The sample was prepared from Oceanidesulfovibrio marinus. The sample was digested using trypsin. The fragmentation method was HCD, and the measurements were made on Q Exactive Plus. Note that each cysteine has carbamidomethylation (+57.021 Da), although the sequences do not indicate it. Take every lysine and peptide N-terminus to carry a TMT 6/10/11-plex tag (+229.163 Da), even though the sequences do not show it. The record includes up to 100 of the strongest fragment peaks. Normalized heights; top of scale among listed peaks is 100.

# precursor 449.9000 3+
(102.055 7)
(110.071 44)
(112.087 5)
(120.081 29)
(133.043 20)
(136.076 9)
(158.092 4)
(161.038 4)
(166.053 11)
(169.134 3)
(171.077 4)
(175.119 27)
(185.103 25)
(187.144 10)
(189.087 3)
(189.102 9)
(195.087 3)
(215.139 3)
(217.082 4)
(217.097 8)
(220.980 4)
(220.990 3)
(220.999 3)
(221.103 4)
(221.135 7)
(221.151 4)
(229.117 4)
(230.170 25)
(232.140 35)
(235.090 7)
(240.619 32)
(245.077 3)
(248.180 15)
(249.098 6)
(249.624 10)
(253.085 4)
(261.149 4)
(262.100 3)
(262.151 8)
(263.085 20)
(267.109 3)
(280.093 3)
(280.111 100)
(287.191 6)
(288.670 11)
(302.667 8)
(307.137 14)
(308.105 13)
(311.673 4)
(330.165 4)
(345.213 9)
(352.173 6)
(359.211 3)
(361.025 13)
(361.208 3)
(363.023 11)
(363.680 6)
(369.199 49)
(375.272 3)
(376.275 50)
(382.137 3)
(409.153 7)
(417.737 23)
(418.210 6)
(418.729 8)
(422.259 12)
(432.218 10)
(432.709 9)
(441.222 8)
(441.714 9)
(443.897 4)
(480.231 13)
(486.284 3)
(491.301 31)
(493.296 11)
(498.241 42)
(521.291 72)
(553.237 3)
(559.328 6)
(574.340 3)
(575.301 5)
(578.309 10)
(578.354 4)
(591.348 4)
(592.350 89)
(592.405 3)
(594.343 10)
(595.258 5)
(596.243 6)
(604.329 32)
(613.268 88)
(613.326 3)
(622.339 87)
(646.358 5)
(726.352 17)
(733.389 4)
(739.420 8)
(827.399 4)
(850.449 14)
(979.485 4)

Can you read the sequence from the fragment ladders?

With m/z 449.9000 and charge 3+, the precursor has a neutral mass of 1346.678 Da.

y series (read from the C-terminus; start 19.018, water plus a proton):
y1 175.119: +156.101 = R
y2 232.140: +57.021 = G
y3 369.199: +137.059 = H
y4 498.241: +129.042 = E
y5 613.268: +115.027 = D
y6 726.352: +113.084 = L/I
y7 827.399: +101.047 = T
Delta mass, final y ion to intact peptide (MH+): 520.29 = maybe Q + Y, after taking off the terminal +229.16; order not shown

Reading from the N-terminal end, the b series starts at a proton (1.007):
b1 287.191: +286.184 = G with the terminal +229.16
b3 521.291: +234.100 = maybe A + Y, or F + S, or H + P; order not shown
b4 622.339: +101.048 = T
b6 850.449: +228.110 = maybe D + L/I, or E + V, or M + P; order not shown
b7 979.485: +129.036 = E
From the final b ion to the full peptide (MH+, water subtracted): 350.19 = a gap, left open

The steps fix G<234.100>TLDEHGR, where a mass stands for residues that they leave open. Any L could be I.

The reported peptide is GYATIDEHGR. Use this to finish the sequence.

YA weighs 234.100, for the gap of 234.100.
Whole peptide: calculated 1346.678 Da, measured 1346.678.

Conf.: confident
Fragment assignments: 613.268 -> y5, 622.339 -> b4, 521.291 -> b3, 369.199 -> y3, 110.071 -> immonium H, 498.241 -> y4, 232.140 -> y2, 604.329 -> b4-H2O, 240.619 -> y4-H2O++, 175.119 -> y1, 185.103 -> y3++, 230.170 -> intact tag, 726.352 -> y6, 850.449 -> b6, 307.137 -> y5++, 480.231 -> y4-H2O, 422.259 -> a2, 493.296 -> a3, 187.144 -> internal TI-CO, 594.343 -> a4, 249.624 -> y4++, 136.076 -> immonium Y, 102.055 -> immonium E, 287.191 -> b1, 363.680 -> y6++, 596.243 -> y5-NH3, 352.173 -> y3-NH3, 249.098 -> internal EH-H2O, 112.087 -> immonium R-NH3, 595.258 -> y5-H2O, 158.092 -> y1-NH3, 229.117 -> internal ID, 443.897 -> precursor-H2O+++, 979.485 -> b7, 217.082 -> internal DE-CO, 827.399 -> y7, 330.165 -> internal TID, 267.109 -> internal EH, 382.137 -> internal DEH, 215.139 -> internal TI, 245.077 -> internal DE, 195.087 -> internal HG